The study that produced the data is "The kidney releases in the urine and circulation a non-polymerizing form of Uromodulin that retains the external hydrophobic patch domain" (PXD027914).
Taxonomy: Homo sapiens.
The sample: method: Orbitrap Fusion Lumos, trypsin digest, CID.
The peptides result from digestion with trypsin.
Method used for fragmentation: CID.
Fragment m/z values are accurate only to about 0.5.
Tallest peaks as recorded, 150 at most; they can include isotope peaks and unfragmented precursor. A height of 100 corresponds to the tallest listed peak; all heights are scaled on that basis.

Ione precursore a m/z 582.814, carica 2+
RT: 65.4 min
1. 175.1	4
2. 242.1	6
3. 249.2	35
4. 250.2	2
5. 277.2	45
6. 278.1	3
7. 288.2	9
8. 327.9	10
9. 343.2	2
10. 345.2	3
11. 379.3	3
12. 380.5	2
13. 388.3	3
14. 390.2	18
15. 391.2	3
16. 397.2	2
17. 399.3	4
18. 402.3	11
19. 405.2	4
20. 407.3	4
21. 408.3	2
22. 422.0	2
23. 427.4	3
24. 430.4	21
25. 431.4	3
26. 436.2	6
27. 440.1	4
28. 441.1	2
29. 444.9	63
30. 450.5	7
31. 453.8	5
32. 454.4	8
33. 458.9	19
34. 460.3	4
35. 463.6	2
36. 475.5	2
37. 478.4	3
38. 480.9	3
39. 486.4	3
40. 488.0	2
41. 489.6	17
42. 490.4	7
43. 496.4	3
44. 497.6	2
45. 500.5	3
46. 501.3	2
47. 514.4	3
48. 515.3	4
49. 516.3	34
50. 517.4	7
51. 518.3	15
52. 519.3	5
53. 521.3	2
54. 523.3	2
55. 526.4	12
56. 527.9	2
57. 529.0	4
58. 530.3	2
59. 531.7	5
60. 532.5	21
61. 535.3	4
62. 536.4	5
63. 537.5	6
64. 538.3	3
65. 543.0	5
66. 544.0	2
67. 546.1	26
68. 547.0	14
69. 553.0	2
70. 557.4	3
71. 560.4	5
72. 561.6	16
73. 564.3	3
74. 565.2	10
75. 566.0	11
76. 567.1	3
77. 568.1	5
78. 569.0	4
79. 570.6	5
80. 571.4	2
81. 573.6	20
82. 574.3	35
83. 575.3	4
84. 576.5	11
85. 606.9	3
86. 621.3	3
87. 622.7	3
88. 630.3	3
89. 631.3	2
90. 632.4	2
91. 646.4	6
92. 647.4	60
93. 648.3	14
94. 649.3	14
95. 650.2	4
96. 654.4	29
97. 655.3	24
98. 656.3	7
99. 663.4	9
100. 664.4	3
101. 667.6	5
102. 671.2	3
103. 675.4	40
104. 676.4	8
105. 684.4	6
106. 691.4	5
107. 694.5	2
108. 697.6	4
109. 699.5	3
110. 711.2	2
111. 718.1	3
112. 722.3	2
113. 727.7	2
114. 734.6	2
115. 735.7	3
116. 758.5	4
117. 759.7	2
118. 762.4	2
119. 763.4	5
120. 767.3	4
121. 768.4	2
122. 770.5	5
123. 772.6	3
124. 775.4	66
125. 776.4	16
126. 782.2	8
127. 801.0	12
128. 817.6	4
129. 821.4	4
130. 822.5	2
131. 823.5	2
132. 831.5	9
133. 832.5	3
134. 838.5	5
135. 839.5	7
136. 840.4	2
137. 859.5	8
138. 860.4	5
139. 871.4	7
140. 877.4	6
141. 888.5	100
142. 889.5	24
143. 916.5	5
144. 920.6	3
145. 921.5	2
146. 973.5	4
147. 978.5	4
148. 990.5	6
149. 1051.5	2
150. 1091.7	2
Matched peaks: 175.1 y1 +R, 288.2 y2 +L, 402.3 y3 +N, 516.3 y4 +N, 647.4 y5 +M, 775.4 y6 +Q, 888.5 y7 +L, 444.9 y7^2, 1051.5 y8 +Y, 526.4 y8^2, 277.2 b2 +LY, 390.2 b3 +L, 518.3 b4 +Q, 763.4 b6 +MN, 877.4 b7 +N, 990.5 b8 +L, 630.3 y5-NH3, 871.4 y7-NH3, 973.5 b8-NH3, 249.2 a2, 391.2 b3+i, 517.4 y4+i, 519.3 b4+i, 648.3 y5+i, 776.4 y6+i, 889.5 y7+i
Proposed peptides: {"LYLQMNNLR": "confident"}
Elemental formula: C51H85N15O14S
Share of listed intensity explained: 43%
Bond coverage: 8 of 8
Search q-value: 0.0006
Source protein: Probable non-functional immunoglobulin heavy variable 3-38 (IGHV3-38, A0A0C4DH36)
Residues: 96-104
Species: Homo sapiens
Measured neutral mass: 1163.613 Da
Specificity: one end was not made by the enzyme
Residues whose order the peaks leave open: none